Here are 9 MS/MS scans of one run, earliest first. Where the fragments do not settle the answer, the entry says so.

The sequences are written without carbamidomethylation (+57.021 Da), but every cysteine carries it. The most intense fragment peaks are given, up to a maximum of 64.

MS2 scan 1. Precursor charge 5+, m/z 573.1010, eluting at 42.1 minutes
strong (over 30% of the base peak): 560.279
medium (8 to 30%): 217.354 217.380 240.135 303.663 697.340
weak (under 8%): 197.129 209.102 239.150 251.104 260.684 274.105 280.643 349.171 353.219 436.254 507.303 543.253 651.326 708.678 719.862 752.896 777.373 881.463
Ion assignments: 560.279 [y5], 280.643 [y5++], 697.340 [y6], 349.171 [y6++], 881.463 [y8], 543.253 [y5-NH3], 239.150 [b2-H2O], 240.135 [b2-NH3], 436.254 [b4-NH3], 197.129 [PV internal], 209.102 [AH internal], 274.105 [TGD internal]
Suggested sequence: QKPVLATGDYNVAHKEIDLAHPSSNR selected as M+1
Estimated confidence: 60%
Other candidates: none
Observed mass: 2860.469 Da (M+1 peak)

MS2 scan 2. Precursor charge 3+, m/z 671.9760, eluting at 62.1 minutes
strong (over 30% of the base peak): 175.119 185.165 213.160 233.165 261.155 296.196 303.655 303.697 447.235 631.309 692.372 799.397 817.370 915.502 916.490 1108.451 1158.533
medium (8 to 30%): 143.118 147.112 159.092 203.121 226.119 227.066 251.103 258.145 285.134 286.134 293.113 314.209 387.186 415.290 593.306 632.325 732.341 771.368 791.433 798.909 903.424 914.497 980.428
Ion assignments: 147.112 [y1], 261.155 [y2], 447.235 [y3], 903.424 [y7], 258.145 [b2], 387.186 [b3], 631.309 [b5], 817.370 [b7], 980.428 [b8], 771.368 [y6-NH3], 251.103 [b4-NH3++], 159.092 [imm. W]
Suggested sequence: KEEMLADYEDQNVWNK selected as M+2
Estimated confidence: 99%
Other candidates: none
Calculated mass: 2010.8993 Da | Bond coverage: 9 of 15 | Species: Streptococcus mutans | Observed mass: 2012.906 Da (M+2 peak)

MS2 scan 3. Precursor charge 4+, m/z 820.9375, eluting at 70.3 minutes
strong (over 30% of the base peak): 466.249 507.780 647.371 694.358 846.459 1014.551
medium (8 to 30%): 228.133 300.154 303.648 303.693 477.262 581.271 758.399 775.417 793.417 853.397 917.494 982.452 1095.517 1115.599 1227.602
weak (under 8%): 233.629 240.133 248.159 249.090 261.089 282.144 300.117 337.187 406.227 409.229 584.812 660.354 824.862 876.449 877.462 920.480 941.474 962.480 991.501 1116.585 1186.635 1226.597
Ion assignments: 248.159 [y2], 406.227 [y4], 477.262 [y5], 647.371 [y7], 846.459 [y9], 917.494 [y10], 1014.551 [y11], 507.780 [y11++], 1115.599 [y12], 1186.635 [y13], 228.133 [b2], 991.501 [b18++], 758.399 [y8-NH3], 584.812 [y13-H2O++], 240.133 [PAA internal], 249.090 [TM[+15.9949] internal]
Suggested sequence: VQTM[+15.9949]SQTLVNHKN[+0.9840]DVLVGIATPAAQGLASATK
Estimated confidence: 30%
Other candidates: VQTM[+15.9949]SQTLVNHKNDVLVGIATPAAQGLASATK selected as M+1 (25%); VQTM[+15.9949]SQTLVN[+0.9840]HKNDVLVGIATPAAQGLASATK (25%); VQTM[+15.9949]SQ[+0.9840]TLVNHKNDVLVGIATPAAQGLASATK (5%)
The extra dalton could be deamidation or an isotope peak.
Species: Streptococcus mutans | Observed mass: 3279.721 Da

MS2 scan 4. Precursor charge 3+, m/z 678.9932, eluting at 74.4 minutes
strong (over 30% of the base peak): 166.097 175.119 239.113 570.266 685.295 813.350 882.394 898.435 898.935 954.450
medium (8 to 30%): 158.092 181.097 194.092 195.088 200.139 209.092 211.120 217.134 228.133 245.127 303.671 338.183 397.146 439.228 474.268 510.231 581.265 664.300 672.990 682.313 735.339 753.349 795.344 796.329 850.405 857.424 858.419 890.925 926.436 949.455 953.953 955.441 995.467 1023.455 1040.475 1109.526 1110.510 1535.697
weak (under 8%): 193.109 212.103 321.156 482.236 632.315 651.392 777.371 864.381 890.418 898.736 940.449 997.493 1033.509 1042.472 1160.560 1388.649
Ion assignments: 175.119 [y1], 632.315 [y4], 858.419 [y6], 850.405 [y12++], 898.935 [y13++], 949.455 [y14++], 239.113 [b2], 158.092 [y1-NH3], 997.493 [y7-NH3], 1160.560 [y8-NH3], 1388.649 [y10-NH3], 1535.697 [y11-NH3], 890.418 [y13-NH3++], 940.449 [y14-H2O++], 211.120 [a2], 672.990 [parent-H2O+++], 890.925 [y13-NH3++ isotope]
Suggested sequence: HTPFFNNYRPQ[+0.9840]FYFR
Estimated confidence: 80%
Other candidates: none
Observed mass: 2033.958 Da

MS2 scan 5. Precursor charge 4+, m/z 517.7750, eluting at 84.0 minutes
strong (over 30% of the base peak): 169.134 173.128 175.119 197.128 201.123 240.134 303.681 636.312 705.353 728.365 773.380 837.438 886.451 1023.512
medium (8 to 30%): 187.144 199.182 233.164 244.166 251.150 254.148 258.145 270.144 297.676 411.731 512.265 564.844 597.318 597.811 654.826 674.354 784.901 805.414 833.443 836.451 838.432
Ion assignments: 175.119 [y1], 636.312 [y5], 773.380 [y6], 886.451 [y7], 1023.512 [y8], 512.265 [y8++], 597.318 [y10++], 654.826 [y11++], 705.353 [y12++], 805.414 [y14++], 258.145 [b3], 240.134 [b3-H2O], 173.128 [SL-CO internal], 201.123 [SL internal], 251.150 [IH internal]
Suggested sequence: GSLLSSLTDGIHLHTLSCR selected as M+1
Estimated confidence: 99%
Other candidates: none
Calculated mass: 2066.0579 Da | Bond coverage: 10 of 18 | Species: Streptococcus mutans | Observed mass: 2067.071 Da (M+1 peak)

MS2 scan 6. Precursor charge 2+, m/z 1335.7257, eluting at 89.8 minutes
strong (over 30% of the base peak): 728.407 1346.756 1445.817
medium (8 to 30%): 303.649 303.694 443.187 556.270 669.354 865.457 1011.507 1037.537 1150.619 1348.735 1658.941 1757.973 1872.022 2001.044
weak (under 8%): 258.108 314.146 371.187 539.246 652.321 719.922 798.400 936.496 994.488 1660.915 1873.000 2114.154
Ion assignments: 728.407 [y6], 865.457 [y7], 936.496 [y8], 1037.537 [y9], 1150.619 [y10], 1346.756 [y12], 1445.817 [y13], 1658.941 [y15], 1757.973 [y16], 1872.022 [y17], 2114.154 [y19], 314.146 [b3], 443.187 [b4], 556.270 [b5], 669.354 [b6], 798.400 [b7], 1011.507 [b9], 539.246 [b5-NH3], 652.321 [b6-NH3], 994.488 [b9-NH3], 258.108 [QE internal]
Suggested sequence: NAQEILENVNVVPVLTAHPTQVQR selected as M+1
Estimated confidence: 99%
Other candidates: none
Calculated mass: 2668.4297 Da | Bond coverage: 14 of 23 | Species: Streptococcus mutans | Observed mass: 2669.437 Da (M+1 peak)

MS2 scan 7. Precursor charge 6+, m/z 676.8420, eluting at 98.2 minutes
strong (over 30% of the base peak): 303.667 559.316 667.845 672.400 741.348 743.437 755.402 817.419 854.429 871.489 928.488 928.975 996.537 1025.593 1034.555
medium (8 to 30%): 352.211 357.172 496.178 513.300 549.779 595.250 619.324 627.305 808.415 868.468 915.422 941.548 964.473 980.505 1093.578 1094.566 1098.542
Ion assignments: 627.305 [y5], 741.348 [y6], 854.429 [y7], 1098.542 [y9], 549.779 [y9++]
Suggested sequence: FGVKEGIQLEKPIVEFYYKNDDLDDPFINDEHVK selected as M+2
Estimated confidence: 55%
Other candidates: none
Observed mass: 4055.008 Da (M+2 peak)

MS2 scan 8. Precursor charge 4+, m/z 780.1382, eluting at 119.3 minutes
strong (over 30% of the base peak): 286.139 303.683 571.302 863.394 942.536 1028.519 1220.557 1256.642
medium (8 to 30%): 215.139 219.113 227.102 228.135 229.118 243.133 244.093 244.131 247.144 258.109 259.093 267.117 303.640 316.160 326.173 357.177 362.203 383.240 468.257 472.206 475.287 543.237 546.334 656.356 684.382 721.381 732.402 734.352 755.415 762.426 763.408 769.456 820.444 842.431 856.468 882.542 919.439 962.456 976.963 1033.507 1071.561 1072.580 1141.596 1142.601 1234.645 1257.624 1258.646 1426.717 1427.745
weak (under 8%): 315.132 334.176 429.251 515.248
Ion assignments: 383.240 [y3], 571.302 [y5], 684.382 [y6], 755.415 [y7], 856.468 [y8], 1028.519 [y10], 1141.596 [y11], 1256.642 [y12], 1426.717 [y14], 842.431 [y17++], 734.352 [b6], 863.394 [b7], 962.456 [b8], 1220.557 [b10], 267.117 [a2], 244.093 [DAG internal], 258.109 [ADA internal], 286.139 [VAD internal], 315.132 [ADAG internal], 326.173 [PVE internal], 357.177 [VADA internal], 1142.601 [y11 isotope]
Suggested sequence: YMKDPVEVEEIVADAGLDIGDTAIGMHVK selected as M+2
Estimated confidence: 99%
Other candidates: none
Calculated mass: 3114.5253 Da | Bond coverage: 14 of 28 | Species: Streptococcus mutans | Observed mass: 3116.524 Da (M+2 peak)

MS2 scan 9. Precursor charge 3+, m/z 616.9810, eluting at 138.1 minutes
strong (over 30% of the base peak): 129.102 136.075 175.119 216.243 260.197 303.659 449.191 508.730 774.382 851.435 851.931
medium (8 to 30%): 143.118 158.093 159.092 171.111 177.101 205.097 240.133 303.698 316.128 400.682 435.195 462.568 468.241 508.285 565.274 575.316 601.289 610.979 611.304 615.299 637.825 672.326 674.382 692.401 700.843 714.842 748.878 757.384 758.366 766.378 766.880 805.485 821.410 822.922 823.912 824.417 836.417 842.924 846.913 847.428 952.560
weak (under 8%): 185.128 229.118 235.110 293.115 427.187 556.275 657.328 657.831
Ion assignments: 175.119 [y1], 508.285 [y4], 692.401 [y6], 805.485 [y7], 952.560 [y8], 766.378 [y13++], 822.922 [y14++], 851.435 [y15++], 205.097 [b2], 158.093 [y1-NH3], 674.382 [y12-NH3++], 757.384 [y13-H2O++], 842.924 [y15-NH3++], 177.101 [a2], 610.979 [parent-H2O+++], 611.304 [parent-NH3+++], 851.931 [y15++ isotope]
Suggested sequence: FGLEQGLNFIAISFVR plus a calcium ion in place of two protons (+37.947 Da), site not determined
Estimated confidence: 90%
Other candidates: none
Species: Streptococcus mutans | Observed mass: 1847.921 Da

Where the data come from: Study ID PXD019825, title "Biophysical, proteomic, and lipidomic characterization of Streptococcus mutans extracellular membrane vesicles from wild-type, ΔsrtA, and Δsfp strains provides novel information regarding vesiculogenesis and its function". Origin (species): Streptococcus mutans serotype C. Bligh and Dyer protein extraction, trypsin/Lys-C digestion, nanoLC on C18 with a 260 min gradient, Q Exactive HF Orbitrap, label-free, data-dependent acquisition. Sample details: material: cytoplasmic membrane; medium: Terleckyj defined medium; genotype: wild type. Protease for the digest: trypsin. Spectra from Q Exactive HF.